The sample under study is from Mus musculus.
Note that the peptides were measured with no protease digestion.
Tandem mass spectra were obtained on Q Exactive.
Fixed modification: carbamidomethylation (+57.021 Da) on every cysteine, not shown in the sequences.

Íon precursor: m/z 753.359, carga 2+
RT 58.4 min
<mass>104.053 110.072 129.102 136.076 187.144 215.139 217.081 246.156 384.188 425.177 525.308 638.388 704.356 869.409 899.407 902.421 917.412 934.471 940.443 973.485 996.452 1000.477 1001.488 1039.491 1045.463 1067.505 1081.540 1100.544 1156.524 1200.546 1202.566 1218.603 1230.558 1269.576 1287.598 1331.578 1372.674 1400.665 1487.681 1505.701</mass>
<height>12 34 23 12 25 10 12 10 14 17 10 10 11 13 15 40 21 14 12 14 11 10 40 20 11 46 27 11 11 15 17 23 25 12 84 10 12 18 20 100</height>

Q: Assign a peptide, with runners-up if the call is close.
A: (+42.01)-SSAHFNRGPAYGLS
Posterior probability: 0.99

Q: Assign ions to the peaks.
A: y9 (934.471); y10 (1081.540); y11 (1218.603); b2 (217.081); b4 (425.177); b8 (899.407); b9 (996.452); b10 (1067.505); b11 (1230.558); b12 (1287.598); b13 (1400.665); b12-18 (1269.576); a11 (1202.566); a13 (1372.674); p (1505.701); H immonium (110.072); Y immonium (136.076)